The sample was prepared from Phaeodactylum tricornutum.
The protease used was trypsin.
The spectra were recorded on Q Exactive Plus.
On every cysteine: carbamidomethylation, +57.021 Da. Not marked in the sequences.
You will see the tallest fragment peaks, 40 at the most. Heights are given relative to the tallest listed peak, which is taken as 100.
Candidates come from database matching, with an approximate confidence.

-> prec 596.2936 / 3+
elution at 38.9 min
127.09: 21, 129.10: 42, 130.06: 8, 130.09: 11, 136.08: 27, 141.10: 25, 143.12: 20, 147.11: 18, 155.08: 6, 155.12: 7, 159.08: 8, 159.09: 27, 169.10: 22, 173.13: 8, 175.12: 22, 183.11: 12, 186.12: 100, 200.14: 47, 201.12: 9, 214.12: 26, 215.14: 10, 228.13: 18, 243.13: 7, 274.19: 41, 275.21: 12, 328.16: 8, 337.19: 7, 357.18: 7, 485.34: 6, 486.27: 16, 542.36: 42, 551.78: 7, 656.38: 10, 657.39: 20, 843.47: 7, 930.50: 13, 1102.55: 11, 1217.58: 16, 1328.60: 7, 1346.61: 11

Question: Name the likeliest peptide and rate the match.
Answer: NVNLEDGDSWDGPIKK [near certain]

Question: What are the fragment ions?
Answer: 186.12 a2; 200.14 int(NL-CO); 129.10 y1-H2O; 542.36 y5; 159.09 Imm-W; 214.12 b2; 127.09 int(GP-CO); 657.39 y6; 147.11 y1; 228.13 int(NL); 1217.58 y11; 930.50 y8; 275.21 y2; 1346.61 y12; 130.09 y1-NH3; 1102.55 y10; 215.14 int(LE-CO); 328.16 b3; 243.13 int(LE); 843.47 y7; 357.18 int(NLE); 551.78 y10^2+; 1328.60 y12-H2O; 155.08 int(GP); 485.34 y4

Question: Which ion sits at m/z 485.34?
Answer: The signal at m/z 485.34 corresponds to y4, namely the last 4 residues (PIKK), charge 1+.

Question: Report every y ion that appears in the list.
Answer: y1, y2, y4, y5, y6, y7, y8, y10, y11 and y12.

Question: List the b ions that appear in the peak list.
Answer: b2 and b3.

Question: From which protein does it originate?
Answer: Uncharacterized protein (PHATRDRAFT_47667, B7G4H1), residues 240 to 255.